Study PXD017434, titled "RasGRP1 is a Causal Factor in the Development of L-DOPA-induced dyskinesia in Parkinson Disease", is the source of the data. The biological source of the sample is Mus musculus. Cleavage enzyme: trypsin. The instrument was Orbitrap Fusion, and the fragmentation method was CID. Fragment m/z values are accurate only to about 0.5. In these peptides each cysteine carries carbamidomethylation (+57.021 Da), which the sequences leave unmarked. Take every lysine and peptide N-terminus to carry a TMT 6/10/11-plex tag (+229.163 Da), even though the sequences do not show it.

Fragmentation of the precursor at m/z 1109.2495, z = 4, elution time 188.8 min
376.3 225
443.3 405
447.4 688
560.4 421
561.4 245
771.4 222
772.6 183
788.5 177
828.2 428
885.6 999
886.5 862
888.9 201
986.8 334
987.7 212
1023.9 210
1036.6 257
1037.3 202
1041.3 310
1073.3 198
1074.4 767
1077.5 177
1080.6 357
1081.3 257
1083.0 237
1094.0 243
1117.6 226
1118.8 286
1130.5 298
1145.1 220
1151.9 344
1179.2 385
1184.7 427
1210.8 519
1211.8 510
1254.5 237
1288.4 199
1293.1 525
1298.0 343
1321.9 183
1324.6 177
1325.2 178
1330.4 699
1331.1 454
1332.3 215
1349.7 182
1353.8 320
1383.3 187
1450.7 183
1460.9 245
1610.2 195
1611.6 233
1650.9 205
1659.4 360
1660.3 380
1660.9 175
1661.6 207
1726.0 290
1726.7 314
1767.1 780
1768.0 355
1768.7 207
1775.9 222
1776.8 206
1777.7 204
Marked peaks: 376.3 is y1 +K; 447.4 is y2 +A; 560.4 is y3 +L; 788.5 is y5 +DI; 885.6 is y6 +P; 443.3 is y6^2; 986.8 is y7 +T; 1117.6 is y8 +M; 1659.4 is b27^2; 1450.7 is b23-18^2; 1726.7 is b29-98^2; 987.7 is y7 iso1
Likeliest peptide: IDEPNT(ph)PYHNMIGDDEDAYSDSEGNEVMTPDILAK (prob. 0.20); alternatively IDEPNTPYHNMIGDDEDAYSDS(ph)EGNEVMTPDILAK (prob. 0.15); alternatively IDEPNTPYHNMIGDDEDAYS(ph)DSEGNEVMTPDILAK (prob. 0.15); alternatively IDEPNTPYHNMIGDDEDAY(ph)SDSEGNEVMTPDILAK (prob. 0.05); alternatively something else (prob. 0.45)
Precursor neutral mass: 4432.969 Da